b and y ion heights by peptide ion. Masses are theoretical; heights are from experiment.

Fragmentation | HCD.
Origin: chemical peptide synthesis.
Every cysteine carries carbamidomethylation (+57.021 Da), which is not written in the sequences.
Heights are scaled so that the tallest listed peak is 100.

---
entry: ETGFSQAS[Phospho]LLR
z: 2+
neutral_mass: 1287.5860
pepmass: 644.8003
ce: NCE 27
mz: [175.1190,231.0975,288.1190,288.2030,401.2871,427.7102,435.1874,501.2444,529.7551,568.2855,580.2790,639.3226,767.3811,854.4131,1001.4816,1058.5031]
intensity: [30,14,13,13,12,13,7,9,7,31,10,27,9,100,14,45]
ann: ["y1+","b2+","b3+","y2+","y3+","y7++","b4+","y8++","y9++","y4+","y10++","y5+","y6+","y7+","y8+","y9+"]

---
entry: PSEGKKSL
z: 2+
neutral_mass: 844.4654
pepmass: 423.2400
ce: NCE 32
mz: [132.1019,185.0921,219.1339,314.1347,314.1767,347.2289,357.6927,371.1561,374.7136,475.3239,499.2511,532.3453,627.3461,661.3879,714.3781,748.4199]
intensity: [12,33,24,7,11,41,14,7,13,9,14,28,7,28,6,100]
ann: ["y1+","b2+","y2+","b3+","b6++","y3+","b7++","b4+","y7++","y4+","b5+","y5+","b6+","y6+","b7+","y7+"]

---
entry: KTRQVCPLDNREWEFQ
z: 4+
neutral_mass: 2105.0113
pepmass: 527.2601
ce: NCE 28
mz: [147.0764,294.1448,387.2080,435.7343,492.2764,499.9245,549.7899,561.9510,604.9651,653.9880,749.3832,842.4229,906.9442]
intensity: [54,15,11,4,7,4,6,17,100,22,5,12,53]
ann: ["y1+","y2+","b6++","b7++","b8++","b12+++","b9++","b13+++","b14+++","b15+++","b12++","b13++","b14++"]

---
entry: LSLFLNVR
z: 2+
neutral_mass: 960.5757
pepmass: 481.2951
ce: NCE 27
mz: [175.1190,201.1234,274.1874,314.2074,324.6950,381.2371,388.2303,461.2758,501.3144,648.3828,761.4669,848.4988]
intensity: [4,34,3,5,4,9,18,3,65,100,69,56]
ann: ["y1+","b2+","y2+","b3+","y5++","y6++","y3+","b4+","y4+","y5+","y6+","y7+"]

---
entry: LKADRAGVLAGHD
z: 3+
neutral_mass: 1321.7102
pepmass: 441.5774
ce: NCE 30
mz: [242.1863,256.6268,271.1037,328.1252,399.1623,406.2429,448.2408,462.7849,498.3035,505.7543,512.2463,526.8142,541.2729,605.3204,655.3886,668.3362,739.3734]
intensity: [3,1,14,10,7,2,6,1,2,6,5,3,100,34,1,1,1]
ann: ["b2+","y5++","y2+","y3+","y4+","b8++","y9++","b9++","b10++","y10++","y5+","b11++","y11++","y12++","b6+","y7+","y8+"]

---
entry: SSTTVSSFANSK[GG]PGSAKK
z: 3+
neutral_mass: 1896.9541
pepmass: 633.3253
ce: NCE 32
mz: [147.1128,175.0713,275.2078,294.1792,346.2449,377.1667,415.2481,458.7642,490.2984,515.7856,551.3042,587.3511,624.8384,668.3544,711.8704,761.4046,811.9285,829.4890,862.4523,916.5211,1030.5640,1101.6011,1248.6696,1335.7015,1422.7335]
intensity: [14,16,3,4,3,3,3,5,3,8,9,100,12,22,78,48,28,12,20,20,23,20,7,5,6]
ann: ["y1+","b2+","y2+","y6++","y3+","b4+","y7++","y8++","y5+","y9++","y10++","y6+","y11++","y12++","y13++","y14++","y15++","y7+","y16++","y8+","y9+","y10+","y11+","y12+","y13+"]